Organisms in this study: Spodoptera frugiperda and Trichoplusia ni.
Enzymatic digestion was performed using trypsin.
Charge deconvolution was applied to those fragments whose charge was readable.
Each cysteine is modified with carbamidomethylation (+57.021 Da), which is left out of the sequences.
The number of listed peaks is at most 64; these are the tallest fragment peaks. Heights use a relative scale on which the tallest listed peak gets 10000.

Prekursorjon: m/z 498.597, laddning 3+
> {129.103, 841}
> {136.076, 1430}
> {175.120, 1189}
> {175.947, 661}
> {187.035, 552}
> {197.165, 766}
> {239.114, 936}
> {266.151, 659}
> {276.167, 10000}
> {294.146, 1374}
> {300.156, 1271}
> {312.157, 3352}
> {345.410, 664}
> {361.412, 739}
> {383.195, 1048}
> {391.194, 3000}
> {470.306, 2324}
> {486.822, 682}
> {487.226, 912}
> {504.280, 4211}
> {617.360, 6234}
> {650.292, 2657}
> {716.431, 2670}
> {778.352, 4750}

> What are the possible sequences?
THTFYQVLIDTR
Confidence: 99%

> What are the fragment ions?
136.076 = Imm-Y | 175.120 = y1 | 239.114 = b2 | 276.167 = y2 | 391.194 = y3 | 487.226 = b4 | 504.280 = y4 | 617.360 = y5 | 650.292 = b5 | 716.431 = y6 | 778.352 = b6